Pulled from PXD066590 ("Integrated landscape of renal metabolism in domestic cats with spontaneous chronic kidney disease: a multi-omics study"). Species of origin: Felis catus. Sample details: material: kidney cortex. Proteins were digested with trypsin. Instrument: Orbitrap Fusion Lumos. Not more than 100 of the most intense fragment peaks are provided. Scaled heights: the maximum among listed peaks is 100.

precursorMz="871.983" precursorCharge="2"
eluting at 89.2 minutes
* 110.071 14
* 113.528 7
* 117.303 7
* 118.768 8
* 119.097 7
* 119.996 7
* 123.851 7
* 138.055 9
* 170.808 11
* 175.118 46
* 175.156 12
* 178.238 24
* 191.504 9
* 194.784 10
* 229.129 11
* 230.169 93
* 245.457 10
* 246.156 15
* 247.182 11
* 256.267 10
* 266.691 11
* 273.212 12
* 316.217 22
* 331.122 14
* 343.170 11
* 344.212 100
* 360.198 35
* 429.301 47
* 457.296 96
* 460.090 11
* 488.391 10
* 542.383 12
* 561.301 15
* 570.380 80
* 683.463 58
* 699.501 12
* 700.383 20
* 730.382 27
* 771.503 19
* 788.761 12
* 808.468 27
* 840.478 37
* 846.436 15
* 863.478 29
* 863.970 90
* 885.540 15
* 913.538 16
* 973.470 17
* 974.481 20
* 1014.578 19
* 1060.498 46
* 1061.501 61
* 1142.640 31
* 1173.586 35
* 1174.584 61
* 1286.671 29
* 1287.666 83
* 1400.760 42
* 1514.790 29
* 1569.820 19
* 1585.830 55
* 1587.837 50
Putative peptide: (tmt)-NILLSNEQLENAR (99%)
Modified residues: a TMT 6/10/11-plex tag on the N-terminus
Formula: C71[13C]4H128N21[15N]O25
Theoretical neutral mass: 1741.9526 Da
From protein: Sideroflexin-1 (SFXN1, A0ABI7ZSE8)
Position in protein: 51-63
Organism: Felis catus
Order not shown by the fragments: N6-E7, Q8-E10
Annotated peaks:
175.118 y1
229.129 y2-17
230.169 tag ion
246.156 y2
316.217 a1
331.122 internal SNE
343.170 y3-17
344.212 b1
360.198 y3
429.301 a2
457.296 b2
542.383 a3
570.380 b3
683.463 b4
700.383 y12^2+
730.382 y6
973.470 y8
974.481 y8 isotope
1060.498 y9
1061.501 y9 isotope
1173.586 y10
1286.671 y11